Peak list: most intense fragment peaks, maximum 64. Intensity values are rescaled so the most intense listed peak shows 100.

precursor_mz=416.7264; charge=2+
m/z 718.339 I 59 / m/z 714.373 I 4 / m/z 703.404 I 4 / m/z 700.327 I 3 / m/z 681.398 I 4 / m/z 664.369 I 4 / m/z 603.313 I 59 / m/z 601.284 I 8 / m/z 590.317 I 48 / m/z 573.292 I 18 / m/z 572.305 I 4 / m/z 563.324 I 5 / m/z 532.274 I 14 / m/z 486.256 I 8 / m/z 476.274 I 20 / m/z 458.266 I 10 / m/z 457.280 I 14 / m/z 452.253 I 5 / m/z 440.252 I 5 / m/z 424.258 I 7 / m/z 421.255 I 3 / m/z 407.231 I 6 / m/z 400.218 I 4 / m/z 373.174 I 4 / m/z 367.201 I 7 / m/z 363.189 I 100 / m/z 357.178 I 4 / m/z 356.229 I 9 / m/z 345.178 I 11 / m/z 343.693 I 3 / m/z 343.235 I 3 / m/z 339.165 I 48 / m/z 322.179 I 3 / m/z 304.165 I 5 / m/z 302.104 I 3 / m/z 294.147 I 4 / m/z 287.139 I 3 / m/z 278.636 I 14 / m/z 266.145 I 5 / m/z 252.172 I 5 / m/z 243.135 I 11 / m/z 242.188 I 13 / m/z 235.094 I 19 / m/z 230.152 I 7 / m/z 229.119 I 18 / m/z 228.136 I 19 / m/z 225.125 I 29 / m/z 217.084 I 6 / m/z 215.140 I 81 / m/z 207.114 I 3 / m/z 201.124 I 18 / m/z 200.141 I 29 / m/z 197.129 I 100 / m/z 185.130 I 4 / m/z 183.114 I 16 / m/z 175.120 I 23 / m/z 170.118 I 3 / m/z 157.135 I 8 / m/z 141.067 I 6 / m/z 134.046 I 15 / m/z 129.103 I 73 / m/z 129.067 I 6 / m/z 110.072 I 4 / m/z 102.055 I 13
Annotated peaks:
- 134.046: y(1) +D
- 235.094: y(2) +T
- 363.189: y(3) +K
- 476.274: y(4) +I
- 590.317: y(5) +N
- 703.404: y(6) +L
- 243.135: b(2) +EL
- 357.178: b(3) +N
- 217.084: y(2)-18
- 345.178: y(3)-18
- 458.266: y(4)-18
- 572.305: y(5)-18
- 573.292: y(5)-17
- 343.693: y(6)-17^2
- 225.125: b(2)-18
- 339.165: b(3)-18
- 452.253: b(4)-18
- 681.398: b(6)-18
- 102.055: a(1)
- 215.140: a(2)
- 200.141: internal-LN-28
- 228.136: internal-LN
- 230.152: internal-KT
- 242.188: internal-IK
- 343.235: internal-IKT
- 356.229: internal-NIK
- 457.280: internal-NIKT
Suggested sequence: ELNIKTD, probability 0.99
Chemical formula: C35H61N9O14
Calculated monoisotopic mass: 831.4338 Da
Error: +5.3 ppm
Explained intensity: 51%
Cleavages seen: 6 of 6
Organism: Methanococcus maripaludis
Measured neutral mass: 831.438 Da
Residues the ladder does not order: none

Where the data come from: Organisms in this study: Nitratidesulfovibrio vulgaris str. Hildenborough and Methanococcus maripaludis S2. Experimental condition: material: whole cells; medium: CCMA medium, anaerobic, 37 °C; time: stationary phase. For digestion, trypsin was used. The measurements used Orbitrap Exploris 480 as the mass spectrometer and HCD for fragmentation.